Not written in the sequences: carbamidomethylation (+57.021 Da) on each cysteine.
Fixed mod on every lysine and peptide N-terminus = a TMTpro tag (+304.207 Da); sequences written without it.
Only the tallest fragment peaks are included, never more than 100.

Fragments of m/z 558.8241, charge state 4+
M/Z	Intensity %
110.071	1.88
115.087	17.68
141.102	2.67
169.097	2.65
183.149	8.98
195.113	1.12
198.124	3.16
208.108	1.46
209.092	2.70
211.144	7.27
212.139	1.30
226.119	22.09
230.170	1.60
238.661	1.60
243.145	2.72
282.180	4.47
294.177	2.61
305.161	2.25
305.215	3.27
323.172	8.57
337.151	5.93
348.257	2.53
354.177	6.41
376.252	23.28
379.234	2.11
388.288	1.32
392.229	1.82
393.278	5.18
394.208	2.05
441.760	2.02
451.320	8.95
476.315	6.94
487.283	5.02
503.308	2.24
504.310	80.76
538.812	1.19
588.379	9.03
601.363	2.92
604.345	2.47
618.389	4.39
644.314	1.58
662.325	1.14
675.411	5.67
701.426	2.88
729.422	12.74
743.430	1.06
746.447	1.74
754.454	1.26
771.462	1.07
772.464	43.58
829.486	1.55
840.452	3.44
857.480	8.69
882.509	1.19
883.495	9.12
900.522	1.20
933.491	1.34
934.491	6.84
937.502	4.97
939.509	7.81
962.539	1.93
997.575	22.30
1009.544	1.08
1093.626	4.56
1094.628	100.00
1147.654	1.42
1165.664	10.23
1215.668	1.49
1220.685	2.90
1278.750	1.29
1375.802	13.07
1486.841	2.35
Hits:
- AQPQQPLAPPQPSHK: 99%
Modifications: only the fixed ones | Elemental formula: C88[13C]14H164N24[15N]4O27 | Share of listed intensity explained: 84% | Backbone bonds with an ion: 14 of 14 | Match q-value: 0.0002 | Protein match: Rap guanine nucleotide exchange factor 2 (Rapgef2, F1M386) | Protein positions: 1034-1048 | Species: Rattus norvegicus | Precursor neutral mass: 2231.267 Da
Peak labels: y1 at 451.32 | y2 at 588.38 | y3 at 675.41 | y4 at 772.46 | y5 at 900.52 | y6 at 997.58 | y7 at 1094.63 | y8 at 1165.66 | y9 at 1278.75 | y10 at 1375.80 | b1 at 376.25 | b2 at 504.31 | b3 at 601.36 | b4 at 729.42 | b5 at 857.48 | y4-H2O at 754.45 | y5-H2O at 882.51 | y5-NH3 at 883.50 | y5-H2O(2+) at 441.76 | y7-H2O(2+) at 538.81 | y8-H2O at 1147.65 | y11-NH3 at 1486.84 | y11-H2O(2+) at 743.43 | b2-NH3 at 487.28 | b5-NH3 at 840.45 | b6-NH3 at 937.50 | a1 at 348.26 | a2 at 476.32 | a4 at 701.43 | a5 at 829.49 | internal AP-CO at 141.10 | internal AP at 169.10 | internal PL-CO at 183.15 | internal PP at 195.11 | internal QP-CO at 198.12 | internal PL at 211.14 | internal QP at 226.12 | internal PLA at 282.18 | internal PPQ at 323.17 | internal QPQ at 354.18 | internal PLAP at 379.23 | internal APPQ at 394.21 | internal PLAPPQ at 604.35 | internal PPQPSH at 644.31 | imm. H at 110.07 | tag ion at 305.22

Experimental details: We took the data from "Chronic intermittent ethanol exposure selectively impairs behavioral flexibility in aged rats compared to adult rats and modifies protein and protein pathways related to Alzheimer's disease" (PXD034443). Species of origin: Rattus norvegicus. Sample details: material: hippocampus; time: young adult (8 weeks old at start); tmt mix: ethanol gavage and water gavage rats; fraction: 5. The digestion used trypsin. Data were collected on Q Exactive HF.